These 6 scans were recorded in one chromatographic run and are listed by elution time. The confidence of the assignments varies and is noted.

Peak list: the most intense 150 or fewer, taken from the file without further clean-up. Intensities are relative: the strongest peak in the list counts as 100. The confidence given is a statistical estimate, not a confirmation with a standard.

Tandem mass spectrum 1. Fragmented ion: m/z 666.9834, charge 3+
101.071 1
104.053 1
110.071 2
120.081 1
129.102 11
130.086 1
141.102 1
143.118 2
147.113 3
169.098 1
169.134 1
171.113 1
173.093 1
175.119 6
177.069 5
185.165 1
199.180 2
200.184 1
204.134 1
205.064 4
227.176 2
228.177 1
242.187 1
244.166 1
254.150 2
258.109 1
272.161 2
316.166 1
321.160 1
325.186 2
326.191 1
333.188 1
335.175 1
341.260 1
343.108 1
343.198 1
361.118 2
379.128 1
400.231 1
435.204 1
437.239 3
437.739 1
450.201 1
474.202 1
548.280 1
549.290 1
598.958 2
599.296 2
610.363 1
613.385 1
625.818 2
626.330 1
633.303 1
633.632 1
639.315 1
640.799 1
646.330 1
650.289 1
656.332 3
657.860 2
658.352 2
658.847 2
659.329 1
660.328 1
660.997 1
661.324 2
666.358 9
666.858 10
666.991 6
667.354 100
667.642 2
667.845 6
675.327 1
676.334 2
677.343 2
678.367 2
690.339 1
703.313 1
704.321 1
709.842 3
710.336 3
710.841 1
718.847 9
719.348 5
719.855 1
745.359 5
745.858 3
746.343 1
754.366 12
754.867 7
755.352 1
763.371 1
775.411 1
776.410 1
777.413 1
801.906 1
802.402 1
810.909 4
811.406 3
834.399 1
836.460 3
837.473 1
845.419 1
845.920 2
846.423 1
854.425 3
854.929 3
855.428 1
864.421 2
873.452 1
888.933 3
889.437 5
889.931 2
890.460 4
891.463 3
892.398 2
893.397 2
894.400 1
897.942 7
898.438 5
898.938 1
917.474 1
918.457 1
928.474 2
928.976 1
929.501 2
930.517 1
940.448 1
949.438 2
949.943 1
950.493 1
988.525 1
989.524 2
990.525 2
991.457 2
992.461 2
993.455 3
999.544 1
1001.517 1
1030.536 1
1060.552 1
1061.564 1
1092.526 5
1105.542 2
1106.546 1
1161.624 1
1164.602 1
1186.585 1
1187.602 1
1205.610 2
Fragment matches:
175.12  y1+
646.33  y5+
437.24  y7++
625.82  y10++
690.34  y11++
718.85  y12++
754.37  y13++
810.91  y14++
854.43  y15++
897.94  y16++
949.44  y17++
633.30  y17+++
205.06  b2+
379.13  b4+
709.84  y12-H2O++
745.36  y13-H2O++
801.91  y14-H2O++
845.42  y15-H2O++
888.93  y16-H2O++
940.45  y17-H2O++
361.12  b4-H2O+
474.20  b5-H2O+
177.07  a2+
254.15  internal SLA-H2O
258.11  internal AGE
272.16  internal SLA
437.74  y7++ 13C
633.63  y17+++ 13C
719.35  y12++ 13C
719.86  y12++ 13C2
745.86  y13-H2O++ 13C
754.87  y13++ 13C
802.40  y14-H2O++ 13C
811.41  y14++ 13C
845.92  y15-H2O++ 13C
846.42  y15-H2O++ 13C2
854.93  y15++ 13C
855.43  y15++ 13C2
889.44  y16-H2O++ 13C
898.44  y16++ 13C
898.94  y16++ 13C2
949.94  y17++ 13C
Best match: TCSSLAGEVYDRAEEGRR
Confidence in the match: 0.99
Alternative assignments: none
Modified residues: none | Elemental formula: C80H131N27O31S | Precursor mass error: +2.9 ppm | Matched intensity: 29% | Order taken from the database: V9-D11, R12-A13, E14-R17
Further peaks fit a co-eluting peptide: KLVETLAEDMGK (2+), giving y1+ 147.11, y2+ 204.13, b2+ 242.19, y3+ 335.18, y4+ 450.20, y7+ 763.37, y9+ 993.46, y10+ 1092.53, b11+ 1187.60, y11+ 1205.61

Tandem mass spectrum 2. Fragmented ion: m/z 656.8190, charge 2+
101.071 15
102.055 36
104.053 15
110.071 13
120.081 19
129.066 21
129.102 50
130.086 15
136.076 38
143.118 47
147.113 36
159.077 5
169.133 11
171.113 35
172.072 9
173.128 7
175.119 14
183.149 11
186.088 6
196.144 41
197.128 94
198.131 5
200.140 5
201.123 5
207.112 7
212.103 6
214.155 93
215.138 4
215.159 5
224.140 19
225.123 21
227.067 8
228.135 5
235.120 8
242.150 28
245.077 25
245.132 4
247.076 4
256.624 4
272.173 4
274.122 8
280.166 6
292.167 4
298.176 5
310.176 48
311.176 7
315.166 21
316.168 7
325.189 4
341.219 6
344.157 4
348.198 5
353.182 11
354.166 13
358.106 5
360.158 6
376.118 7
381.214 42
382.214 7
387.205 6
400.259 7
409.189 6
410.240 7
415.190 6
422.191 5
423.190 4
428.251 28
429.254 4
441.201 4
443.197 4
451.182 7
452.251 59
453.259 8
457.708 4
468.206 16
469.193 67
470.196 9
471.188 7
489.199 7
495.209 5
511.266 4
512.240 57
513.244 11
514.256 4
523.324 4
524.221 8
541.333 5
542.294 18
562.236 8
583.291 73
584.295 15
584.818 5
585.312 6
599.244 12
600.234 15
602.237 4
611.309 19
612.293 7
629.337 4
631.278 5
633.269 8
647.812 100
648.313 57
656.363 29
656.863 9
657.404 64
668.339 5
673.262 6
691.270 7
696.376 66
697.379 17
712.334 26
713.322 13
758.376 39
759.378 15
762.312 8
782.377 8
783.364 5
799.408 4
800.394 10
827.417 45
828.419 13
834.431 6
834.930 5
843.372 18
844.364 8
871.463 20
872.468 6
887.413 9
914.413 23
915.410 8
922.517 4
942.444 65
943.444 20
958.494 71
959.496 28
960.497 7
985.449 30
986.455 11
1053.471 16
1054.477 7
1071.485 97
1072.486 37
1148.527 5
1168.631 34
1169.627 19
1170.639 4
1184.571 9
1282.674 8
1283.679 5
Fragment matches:
147.11  y1+
310.18  y2+
381.21  y3+
452.25  y4+
583.29  y5+
696.38  y6+
827.42  y7+
942.44  y8+
1071.49  y9+
1184.57  y10+
242.15  b2+
129.10  y1-H2O+
130.09  y1-NH3+
292.17  y2-H2O+
1053.47  y9-H2O+
224.14  b2-H2O+
225.12  b2-NH3+
353.18  b3-H2O+
354.17  b3-NH3+
468.21  b4-H2O+
469.19  b4-NH3+
599.24  b5-H2O+
600.23  b5-NH3+
712.33  b6-H2O+
713.32  b6-NH3+
843.37  b7-H2O+
844.36  b7-NH3+
914.41  b8-H2O+
985.45  b9-H2O+
101.07  a1+
214.16  a2+
647.81  precursor-H2O++
227.07  internal ED-H2O
245.08  internal ED
245.13  internal ML
247.08  internal DM
274.12  internal MAA
316.17  internal LMA
358.11  internal EDM-H2O
360.16  internal DML
376.12  internal EDM
387.21  internal LMAA
489.20  internal IEDM
102.06  imm(E)
104.05  imm(M)
136.08  imm(Y)
215.16  a2+ 13C
382.21  y3+ 13C
470.20  b4-NH3+ 13C
584.30  y5+ 13C
648.31  precursor-H2O++ 13C
697.38  y6+ 13C
828.42  y7+ 13C
915.41  b8-H2O+ 13C
943.44  y8+ 13C
986.46  b9-H2O+ 13C
1054.48  y9-H2O+ 13C
1072.49  y9+ 13C
Best match: QIEDMLMAAYK
Confidence in the match: 0.99
Alternative assignments: none
Modified residues: none | Elemental formula: C57H93N13O18S2 | Precursor mass error: +2.4 ppm | Matched intensity: 57% | Order taken from the database: none

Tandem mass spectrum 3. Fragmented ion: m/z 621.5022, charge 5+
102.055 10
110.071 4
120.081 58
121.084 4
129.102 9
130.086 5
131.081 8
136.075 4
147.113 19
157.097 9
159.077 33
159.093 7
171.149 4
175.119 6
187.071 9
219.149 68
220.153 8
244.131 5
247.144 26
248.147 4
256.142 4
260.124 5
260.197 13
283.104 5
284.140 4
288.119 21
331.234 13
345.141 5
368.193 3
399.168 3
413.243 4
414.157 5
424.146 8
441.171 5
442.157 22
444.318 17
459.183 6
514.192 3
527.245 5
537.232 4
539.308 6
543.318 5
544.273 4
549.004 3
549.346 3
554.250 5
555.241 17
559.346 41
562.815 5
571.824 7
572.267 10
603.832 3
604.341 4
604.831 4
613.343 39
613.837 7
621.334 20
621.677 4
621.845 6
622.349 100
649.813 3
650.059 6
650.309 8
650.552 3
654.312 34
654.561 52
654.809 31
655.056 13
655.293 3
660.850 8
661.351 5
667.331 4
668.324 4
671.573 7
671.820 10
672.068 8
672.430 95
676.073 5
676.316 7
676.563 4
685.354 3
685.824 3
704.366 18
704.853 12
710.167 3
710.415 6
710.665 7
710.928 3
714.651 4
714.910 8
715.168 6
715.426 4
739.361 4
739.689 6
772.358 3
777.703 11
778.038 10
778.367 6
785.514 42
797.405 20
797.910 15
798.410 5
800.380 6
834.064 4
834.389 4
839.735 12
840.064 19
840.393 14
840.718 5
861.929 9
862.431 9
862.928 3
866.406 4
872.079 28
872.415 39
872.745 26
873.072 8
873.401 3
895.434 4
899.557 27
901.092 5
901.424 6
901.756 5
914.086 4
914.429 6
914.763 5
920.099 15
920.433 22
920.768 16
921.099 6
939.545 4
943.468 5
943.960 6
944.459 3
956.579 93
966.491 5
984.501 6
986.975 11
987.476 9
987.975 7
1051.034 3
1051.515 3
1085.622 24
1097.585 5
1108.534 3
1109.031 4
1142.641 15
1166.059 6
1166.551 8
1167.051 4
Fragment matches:
175.12  y1+
539.31  y8++
603.83  y9++
660.85  y10++
704.37  y11++
797.41  y12++
861.93  y13++
943.47  y14++
986.98  y15++
1051.03  y16++
1108.53  y17++
739.36  y17+++
1166.06  y18++
777.70  y18+++
839.74  y19+++
872.08  y20+++
901.09  y21+++
920.10  y22+++
247.14  b2+
710.42  y5-NH3+
219.15  a2+
244.13  internal VGS
399.17  internal PWD
514.19  internal PWDD
102.06  imm(E)
110.07  imm(H)
120.08  imm(F)
136.08  imm(Y)
159.09  imm(W)
121.08  imm(F) 13C
220.15  a2+ 13C
248.15  b2+ 13C
661.35  y10++ 13C
739.69  y17+++ 13C
778.04  y18+++ 13C
778.37  y18+++ 13C2
797.91  y12++ 13C
798.41  y12++ 13C2
840.06  y19+++ 13C
840.39  y19+++ 13C2
862.43  y13++ 13C
862.93  y13++ 13C2
872.42  y20+++ 13C
872.75  y20+++ 13C2
873.07  y20+++ 13C3
901.42  y21+++ 13C
901.76  y21+++ 13C2
920.43  y22+++ 13C
920.77  y22+++ 13C2
921.10  y22+++ 13C3
987.48  y15++ 13C
987.98  y15++ 13C2
1109.03  y17++ 13C
1166.55  y18++ 13C
1167.05  y18++ 13C2
Best match: FVVGSPWDDKSYEWSNEHVNLPWRR
Confidence in the match: 0.99
Alternative assignments: none
Modified residues: none | Elemental formula: C143H199N39O40 | Precursor mass error: +0.3 ppm | Matched intensity: 35% | Order taken from the database: F1-V2, H18-R24
Further peaks fit a co-eluting peptide: TGEGNLLDLAIK (2+), giving y1+ 147.11, b2+ 159.08, y2+ 260.20, b3+ 288.12, y3+ 331.23, b4+ 345.14, y4+ 444.32, b5+ 459.18, y5+ 559.35, b6+ 572.27, y6+ 672.43, b7+ 685.35, y7+ 785.51, b8+ 800.38, y8+ 899.56, y9+ 956.58, b10+ 984.50, y10+ 1085.62, b11+ 1097.59, y11+ 1142.64

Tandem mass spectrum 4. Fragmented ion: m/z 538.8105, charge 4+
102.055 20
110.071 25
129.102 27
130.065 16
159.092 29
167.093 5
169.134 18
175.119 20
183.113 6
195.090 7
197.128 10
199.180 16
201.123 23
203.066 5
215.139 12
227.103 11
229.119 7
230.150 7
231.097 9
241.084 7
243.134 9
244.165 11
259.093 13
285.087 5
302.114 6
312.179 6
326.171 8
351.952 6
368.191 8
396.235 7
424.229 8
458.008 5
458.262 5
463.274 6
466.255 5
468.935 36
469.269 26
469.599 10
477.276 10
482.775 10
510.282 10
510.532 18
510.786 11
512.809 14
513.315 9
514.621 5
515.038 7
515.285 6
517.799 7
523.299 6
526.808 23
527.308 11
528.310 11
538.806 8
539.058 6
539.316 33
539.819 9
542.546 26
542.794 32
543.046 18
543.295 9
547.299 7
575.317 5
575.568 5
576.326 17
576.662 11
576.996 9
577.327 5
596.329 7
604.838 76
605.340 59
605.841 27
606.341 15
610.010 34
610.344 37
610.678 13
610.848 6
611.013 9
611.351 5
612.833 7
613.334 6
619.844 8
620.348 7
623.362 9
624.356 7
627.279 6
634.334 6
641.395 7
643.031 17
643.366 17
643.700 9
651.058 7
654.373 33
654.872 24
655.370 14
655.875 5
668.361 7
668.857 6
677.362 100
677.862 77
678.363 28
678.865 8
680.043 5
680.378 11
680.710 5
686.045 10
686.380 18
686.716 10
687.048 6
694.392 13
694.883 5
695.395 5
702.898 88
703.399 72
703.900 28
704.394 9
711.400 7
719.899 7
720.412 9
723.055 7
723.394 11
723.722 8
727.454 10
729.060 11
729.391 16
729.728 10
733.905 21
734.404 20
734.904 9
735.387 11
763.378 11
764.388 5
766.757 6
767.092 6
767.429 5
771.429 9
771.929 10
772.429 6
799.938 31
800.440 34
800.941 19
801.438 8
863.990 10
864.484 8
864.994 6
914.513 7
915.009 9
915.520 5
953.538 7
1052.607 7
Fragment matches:
244.17  y2+
641.40  y7+
203.07  b2+
129.10  y1-H2O+
914.51  b9-H2O+
538.81  precursor++++
110.07  imm(H)
539.06  precursor++++ 13C
915.52  b9-H2O+ 13C
Best match: SDAFKALAKDLTLHIAAAAPK
Confidence in the match: 0.60
Alternative assignments: none

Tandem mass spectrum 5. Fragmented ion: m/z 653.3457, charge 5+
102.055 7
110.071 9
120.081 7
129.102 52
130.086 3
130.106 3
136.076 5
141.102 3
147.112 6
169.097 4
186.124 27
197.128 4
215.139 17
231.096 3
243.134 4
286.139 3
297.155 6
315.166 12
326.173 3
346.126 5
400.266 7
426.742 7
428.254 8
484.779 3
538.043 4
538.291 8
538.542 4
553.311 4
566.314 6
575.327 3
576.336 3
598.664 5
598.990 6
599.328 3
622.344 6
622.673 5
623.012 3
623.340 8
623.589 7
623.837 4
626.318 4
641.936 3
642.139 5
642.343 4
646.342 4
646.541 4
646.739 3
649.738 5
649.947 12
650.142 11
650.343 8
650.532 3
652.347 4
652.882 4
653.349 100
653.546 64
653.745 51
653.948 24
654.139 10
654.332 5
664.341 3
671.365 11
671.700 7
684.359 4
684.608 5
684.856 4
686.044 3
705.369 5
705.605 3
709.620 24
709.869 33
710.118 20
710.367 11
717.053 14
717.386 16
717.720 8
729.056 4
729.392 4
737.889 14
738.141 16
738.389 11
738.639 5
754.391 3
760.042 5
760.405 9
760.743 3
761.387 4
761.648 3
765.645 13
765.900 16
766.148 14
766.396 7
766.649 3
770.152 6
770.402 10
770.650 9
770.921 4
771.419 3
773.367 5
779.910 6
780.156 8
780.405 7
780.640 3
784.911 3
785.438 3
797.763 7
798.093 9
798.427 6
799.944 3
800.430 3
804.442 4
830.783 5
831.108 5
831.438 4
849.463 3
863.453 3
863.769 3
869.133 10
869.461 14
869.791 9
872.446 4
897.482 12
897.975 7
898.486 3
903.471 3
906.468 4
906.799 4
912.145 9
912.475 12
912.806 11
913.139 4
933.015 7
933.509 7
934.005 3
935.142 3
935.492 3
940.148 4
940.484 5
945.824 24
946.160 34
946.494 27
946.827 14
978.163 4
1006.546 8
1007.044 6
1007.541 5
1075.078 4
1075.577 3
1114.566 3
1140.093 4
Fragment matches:
147.11  y1+
426.74  y7++
566.31  y14+++
897.48  y15++
598.66  y15+++
933.02  y16++
622.34  y16+++
1006.55  y17++
671.37  y17+++
1075.08  y18++
717.05  y18+++
797.76  y20+++
830.78  y21+++
869.13  y22+++
912.15  y23+++
945.82  y24+++
186.12  b2+
315.17  b3+
428.25  b4+
773.37  b7+
872.45  b8+
1114.57  b10+
626.32  b11++
129.10  y1-H2O+
130.09  y1-NH3+
169.10  b2-NH3+
297.16  b3-H2O+
649.74  precursor-H2O^5
649.95  precursor-NH3^5
653.35  precursor^5
346.13  internal TED
102.06  imm(E)
110.07  imm(H)
120.08  imm(F)
130.11  y1-H2O+ 13C
622.67  y16+++ 13C
623.01  y16+++ 13C2
650.14  precursor-NH3^5 13C
650.34  precursor-NH3^5 13C2
653.55  precursor^5 13C
653.75  precursor^5 13C2
653.95  precursor^5 13C3
671.70  y17+++ 13C
717.39  y18+++ 13C
717.72  y18+++ 13C2
798.09  y20+++ 13C
798.43  y20+++ 13C2
869.46  y22+++ 13C
869.79  y22+++ 13C2
912.48  y23+++ 13C
912.81  y23+++ 13C2
913.14  y23+++ 13C3
933.51  y16++ 13C
934.01  y16++ 13C2
946.16  y24+++ 13C
946.49  y24+++ 13C2
946.83  y24+++ 13C3
1007.04  y17++ 13C
1007.54  y17++ 13C2
1075.58  y18++ 13C
Best match: GKEITEDVLEHFAPVIFREAENRVHAQK
Confidence in the match: 0.99
Alternative assignments: none
Modified residues: none | Elemental formula: C145H228N42O44 | Precursor mass error: +0.8 ppm | Matched intensity: 59% | Order taken from the database: G1-K2, L9-E10, V15-E21, N22-Q27

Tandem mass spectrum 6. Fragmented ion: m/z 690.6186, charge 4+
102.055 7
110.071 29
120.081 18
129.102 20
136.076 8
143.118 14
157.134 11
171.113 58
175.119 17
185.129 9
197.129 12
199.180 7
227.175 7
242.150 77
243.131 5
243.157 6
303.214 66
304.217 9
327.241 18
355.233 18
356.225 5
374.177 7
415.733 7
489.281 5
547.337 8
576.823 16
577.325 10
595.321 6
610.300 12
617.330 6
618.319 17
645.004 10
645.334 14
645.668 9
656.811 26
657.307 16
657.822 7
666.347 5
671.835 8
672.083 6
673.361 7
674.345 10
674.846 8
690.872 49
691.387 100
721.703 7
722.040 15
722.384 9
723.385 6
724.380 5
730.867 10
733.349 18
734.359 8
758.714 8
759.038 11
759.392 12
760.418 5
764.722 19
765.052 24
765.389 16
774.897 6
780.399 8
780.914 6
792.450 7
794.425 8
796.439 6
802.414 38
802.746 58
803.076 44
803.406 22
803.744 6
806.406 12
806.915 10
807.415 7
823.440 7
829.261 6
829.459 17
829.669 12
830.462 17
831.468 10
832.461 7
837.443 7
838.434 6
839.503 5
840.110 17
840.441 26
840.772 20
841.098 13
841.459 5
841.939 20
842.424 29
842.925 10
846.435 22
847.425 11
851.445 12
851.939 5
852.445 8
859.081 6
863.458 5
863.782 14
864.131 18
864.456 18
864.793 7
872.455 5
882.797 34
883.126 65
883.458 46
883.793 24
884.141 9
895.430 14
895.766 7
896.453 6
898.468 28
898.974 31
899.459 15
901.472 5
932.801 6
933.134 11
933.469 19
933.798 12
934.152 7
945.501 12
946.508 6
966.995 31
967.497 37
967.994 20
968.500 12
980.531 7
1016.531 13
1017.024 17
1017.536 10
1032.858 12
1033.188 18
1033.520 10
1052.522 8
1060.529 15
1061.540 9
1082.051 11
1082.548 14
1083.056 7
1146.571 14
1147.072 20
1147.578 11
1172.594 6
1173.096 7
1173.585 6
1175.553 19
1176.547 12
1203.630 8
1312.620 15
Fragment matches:
175.12  y1+
303.21  y2+
489.28  y4+
618.32  y5+
733.35  y6+
846.44  y7+
945.50  y8+
1060.53  y9+
1175.55  y10+
1312.62  y11+
656.81  y11++
806.41  y14++
898.47  y16++
967.00  y17++
645.00  y17+++
1016.53  y18++
1082.05  y19++
721.70  y19+++
1146.57  y20++
764.72  y20+++
802.41  y21+++
840.11  y22+++
863.78  y23+++
882.80  y24+++
171.11  b2+
242.15  b3+
355.23  b4+
841.46  b16-H2O++
143.12  a2+
327.24  a4+
157.13  internal AL-CO
185.13  internal AL
199.18  internal LL-CO
227.18  internal LL
374.18  internal LEM
102.06  imm(E)
110.07  imm(H)
304.22  y2+ 13C
645.33  y17+++ 13C
645.67  y17+++ 13C2
657.31  y11++ 13C
722.04  y19+++ 13C
765.05  y20+++ 13C
765.39  y20+++ 13C2
802.75  y21+++ 13C
803.08  y21+++ 13C2
803.41  y21+++ 13C3
806.92  y14++ 13C
807.42  y14++ 13C2
840.44  y22+++ 13C
840.77  y22+++ 13C2
883.13  y24+++ 13C
883.46  y24+++ 13C2
883.79  y24+++ 13C3
898.97  y16++ 13C
946.51  y8+ 13C
967.50  y17++ 13C
967.99  y17++ 13C2
968.50  y17++ 13C3
1017.02  y18++ 13C
1061.54  y9+ 13C
1082.55  y19++ 13C
1083.06  y19++ 13C2
1147.07  y20++ 13C
1147.58  y20++ 13C2
1176.55  y10+ 13C
Best match: LGALLEMVHLASLVHDDVIDEADKR
Confidence in the match: 0.99
Alternative assignments: none
Modified residues: none | Elemental formula: C120H199N33O39S | Precursor mass error: +4.7 ppm | Matched intensity: 60% | Order taken from the database: L10-A11, S12-V14, A22-D23

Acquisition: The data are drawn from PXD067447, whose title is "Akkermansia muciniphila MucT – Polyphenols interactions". This one is from Akkermansia muciniphila ATCC BAA-835. Conditions of this sample: strain: MucT (ATCC BAA-835); material: cells; medium: basal medium; treatment: vehicle control; time: 12 h. Digest: trypsin. The peptide ions were fragmented by HCD; the mass spectrometer was Orbitrap Exploris 480.